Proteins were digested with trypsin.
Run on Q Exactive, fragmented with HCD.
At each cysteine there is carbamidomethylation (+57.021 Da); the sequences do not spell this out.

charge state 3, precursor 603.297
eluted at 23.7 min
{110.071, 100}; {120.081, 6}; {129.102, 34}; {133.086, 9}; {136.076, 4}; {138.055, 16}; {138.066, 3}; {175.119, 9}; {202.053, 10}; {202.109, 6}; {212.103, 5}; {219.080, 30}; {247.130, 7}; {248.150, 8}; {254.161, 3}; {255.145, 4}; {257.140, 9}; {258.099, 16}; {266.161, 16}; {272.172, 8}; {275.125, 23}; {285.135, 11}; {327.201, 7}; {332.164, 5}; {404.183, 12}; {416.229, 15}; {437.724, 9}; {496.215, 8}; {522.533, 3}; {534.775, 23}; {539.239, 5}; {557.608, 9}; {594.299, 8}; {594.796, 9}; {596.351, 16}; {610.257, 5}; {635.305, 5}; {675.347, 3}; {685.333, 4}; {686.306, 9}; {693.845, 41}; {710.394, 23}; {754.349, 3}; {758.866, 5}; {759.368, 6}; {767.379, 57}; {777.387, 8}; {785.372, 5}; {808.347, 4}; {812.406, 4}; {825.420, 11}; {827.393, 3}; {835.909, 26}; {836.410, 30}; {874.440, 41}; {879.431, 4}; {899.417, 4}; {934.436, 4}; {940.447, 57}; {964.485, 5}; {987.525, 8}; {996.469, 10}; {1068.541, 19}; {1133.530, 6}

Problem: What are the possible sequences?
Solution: HHFPRHPNVFGFCR
Estimated confidence: near certain

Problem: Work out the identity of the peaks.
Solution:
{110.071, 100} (immonium H); {120.081, 6} (immonium F); {129.102, 34} (none); {133.086, 9} (none); {136.076, 4} (none); {138.055, 16} (none); {138.066, 3} (b2^2); {175.119, 9} (y1); {202.053, 10} (none); {202.109, 6} (none); {212.103, 5} (none); {219.080, 30} (none); {247.130, 7} (a2); {248.150, 8} (none); {254.161, 3} (none); {255.145, 4} (none); {257.140, 9} (none); {258.099, 16} (none); {266.161, 16} (none); {272.172, 8} (none); {275.125, 23} (b2); {285.135, 11} (none); {327.201, 7} (none); {332.164, 5} (none); {404.183, 12} (b3-H2O); {416.229, 15} (none); {437.724, 9} (none); {496.215, 8} (none); {522.533, 3} (none); {534.775, 23} (none); {539.239, 5} (y4); {557.608, 9} (y13^3); {594.299, 8} (none); {594.796, 9} (none); {596.351, 16} (none); {610.257, 5} (none); {635.305, 5} (none); {675.347, 3} (b5); {685.333, 4} (y11-NH3^2); {686.306, 9} (y5); {693.845, 41} (y11^2); {710.394, 23} (none); {754.349, 3} (none); {758.866, 5} (y12-NH3^2); {759.368, 6} (y12-NH3^2 13C); {767.379, 57} (y12^2); {777.387, 8} (none); {785.372, 5} (y6); {808.347, 4} (none); {812.406, 4} (b6); {825.420, 11} (none); {827.393, 3} (y13-NH3^2); {835.909, 26} (y13^2); {836.410, 30} (y13^2 13C); {874.440, 41} (none); {879.431, 4} (none); {899.417, 4} (y7); {934.436, 4} (none); {940.447, 57} (none); {964.485, 5} (none); {987.525, 8} (none); {996.469, 10} (y8); {1068.541, 19} (none); {1133.530, 6} (y9)